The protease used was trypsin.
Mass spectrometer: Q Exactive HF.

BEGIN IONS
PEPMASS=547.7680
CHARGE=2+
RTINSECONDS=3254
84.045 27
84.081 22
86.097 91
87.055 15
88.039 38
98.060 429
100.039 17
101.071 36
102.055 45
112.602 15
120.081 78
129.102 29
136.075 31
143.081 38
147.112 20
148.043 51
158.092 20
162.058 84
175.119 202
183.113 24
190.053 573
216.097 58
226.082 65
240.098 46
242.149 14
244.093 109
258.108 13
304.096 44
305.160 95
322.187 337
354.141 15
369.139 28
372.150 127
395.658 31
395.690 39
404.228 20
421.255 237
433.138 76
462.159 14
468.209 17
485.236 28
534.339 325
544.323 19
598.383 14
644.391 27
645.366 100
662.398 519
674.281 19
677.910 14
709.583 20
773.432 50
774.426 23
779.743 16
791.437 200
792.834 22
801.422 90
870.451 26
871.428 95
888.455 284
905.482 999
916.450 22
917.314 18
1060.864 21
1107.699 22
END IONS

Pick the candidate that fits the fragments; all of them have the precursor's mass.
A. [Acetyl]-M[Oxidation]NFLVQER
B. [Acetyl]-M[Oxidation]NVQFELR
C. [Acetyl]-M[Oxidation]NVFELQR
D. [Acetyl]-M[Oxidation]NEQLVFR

Chosen: D ([Acetyl]-M[Oxidation]NEQLVFR).

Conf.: 0.99
Identified fragments: 84.05: imm E-H2O, 86.10: imm L/I, 87.06: imm N, 101.07: imm Q, 102.06: imm E, 120.08: imm F, 158.09: y1-NH3, 162.06: a1, 175.12: y1, 190.05: b1, 216.10: NE-CO internal, 226.08: NE-H2O internal, 240.10: b2-CH4SO, 242.15: QL internal, 244.09: NE internal, 258.11: EQ internal, 304.10: b2, 305.16: y2-NH3, 322.19: y2, 354.14: NEQ-H2O internal, 369.14: b3-CH4SO, 372.15: NEQ internal, 404.23: y3-NH3, 421.26: y3, 433.14: b3, 485.24: NEQL internal, 534.34: y4, 645.37: y5-NH3, 662.40: y5, 674.28: b5, 773.43: y6-H2O, 791.44: y6, 888.46: y7-NH3, 905.48: y7